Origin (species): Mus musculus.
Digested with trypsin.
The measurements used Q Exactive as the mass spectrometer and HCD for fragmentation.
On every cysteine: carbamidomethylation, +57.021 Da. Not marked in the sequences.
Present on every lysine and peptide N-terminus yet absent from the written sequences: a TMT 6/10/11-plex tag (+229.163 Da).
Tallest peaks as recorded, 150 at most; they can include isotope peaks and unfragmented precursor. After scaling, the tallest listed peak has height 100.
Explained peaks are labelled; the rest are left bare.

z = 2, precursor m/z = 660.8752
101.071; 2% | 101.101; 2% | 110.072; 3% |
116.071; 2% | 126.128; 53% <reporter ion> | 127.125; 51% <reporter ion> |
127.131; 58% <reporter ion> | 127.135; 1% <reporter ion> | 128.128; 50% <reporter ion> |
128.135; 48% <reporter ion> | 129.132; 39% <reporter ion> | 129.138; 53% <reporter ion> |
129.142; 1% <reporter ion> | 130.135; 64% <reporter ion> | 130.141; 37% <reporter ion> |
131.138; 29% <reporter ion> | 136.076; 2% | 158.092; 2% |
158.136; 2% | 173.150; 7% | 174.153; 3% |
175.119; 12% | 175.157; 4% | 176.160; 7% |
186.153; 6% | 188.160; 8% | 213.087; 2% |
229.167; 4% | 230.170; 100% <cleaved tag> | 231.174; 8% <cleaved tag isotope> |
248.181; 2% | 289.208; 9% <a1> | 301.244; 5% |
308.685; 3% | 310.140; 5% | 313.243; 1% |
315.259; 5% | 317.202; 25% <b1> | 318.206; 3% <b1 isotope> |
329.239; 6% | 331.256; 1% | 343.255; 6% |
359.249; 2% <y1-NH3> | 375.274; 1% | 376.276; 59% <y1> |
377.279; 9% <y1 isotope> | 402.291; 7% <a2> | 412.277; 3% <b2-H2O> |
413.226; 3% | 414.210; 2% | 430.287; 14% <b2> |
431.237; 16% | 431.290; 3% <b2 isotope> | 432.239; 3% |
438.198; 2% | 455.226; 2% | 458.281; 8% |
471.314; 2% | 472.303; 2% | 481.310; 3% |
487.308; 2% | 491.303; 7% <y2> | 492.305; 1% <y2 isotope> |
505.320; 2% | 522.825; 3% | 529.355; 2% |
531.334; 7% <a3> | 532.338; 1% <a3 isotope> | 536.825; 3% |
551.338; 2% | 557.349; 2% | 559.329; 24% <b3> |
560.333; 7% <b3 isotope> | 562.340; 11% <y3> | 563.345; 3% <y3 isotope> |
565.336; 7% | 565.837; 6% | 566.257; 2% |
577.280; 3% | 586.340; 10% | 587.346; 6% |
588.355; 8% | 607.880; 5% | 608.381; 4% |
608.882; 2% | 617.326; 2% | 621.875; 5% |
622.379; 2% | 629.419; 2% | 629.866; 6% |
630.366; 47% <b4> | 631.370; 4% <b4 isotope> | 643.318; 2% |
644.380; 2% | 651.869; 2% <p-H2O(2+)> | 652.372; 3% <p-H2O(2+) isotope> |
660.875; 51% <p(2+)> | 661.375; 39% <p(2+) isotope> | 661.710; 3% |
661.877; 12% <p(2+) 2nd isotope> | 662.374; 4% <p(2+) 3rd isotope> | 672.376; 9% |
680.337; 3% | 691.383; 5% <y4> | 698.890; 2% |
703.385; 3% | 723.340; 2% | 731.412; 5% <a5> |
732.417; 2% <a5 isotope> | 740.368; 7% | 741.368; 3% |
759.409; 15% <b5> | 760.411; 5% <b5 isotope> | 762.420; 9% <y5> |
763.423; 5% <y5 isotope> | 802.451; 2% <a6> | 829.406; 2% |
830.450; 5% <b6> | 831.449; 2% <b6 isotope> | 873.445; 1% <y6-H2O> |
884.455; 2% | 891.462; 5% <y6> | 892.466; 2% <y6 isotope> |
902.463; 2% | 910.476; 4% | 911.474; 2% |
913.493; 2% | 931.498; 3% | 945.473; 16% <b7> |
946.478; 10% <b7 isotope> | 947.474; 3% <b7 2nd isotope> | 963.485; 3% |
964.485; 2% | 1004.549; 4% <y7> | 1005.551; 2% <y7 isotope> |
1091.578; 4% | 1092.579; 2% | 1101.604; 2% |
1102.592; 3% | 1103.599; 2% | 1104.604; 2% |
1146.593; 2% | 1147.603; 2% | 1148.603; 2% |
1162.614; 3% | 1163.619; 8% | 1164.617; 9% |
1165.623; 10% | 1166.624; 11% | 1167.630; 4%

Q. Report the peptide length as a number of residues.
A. Number of residues: 8.

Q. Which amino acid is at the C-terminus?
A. Lysine, written K.

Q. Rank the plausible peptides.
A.
1. SLEAQ[Deamidated]ADK - almost certain

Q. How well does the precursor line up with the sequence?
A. The deviation from the calculated m/z of 660.8742 is +1.5 ppm.

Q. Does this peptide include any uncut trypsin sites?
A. It has none.

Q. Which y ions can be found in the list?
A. y1, y2, y3, y4, y5, y6 and y7.

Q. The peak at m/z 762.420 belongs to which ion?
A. mz=762.420; ion=y5; description=the last 5 residues (AQADK), charge 1+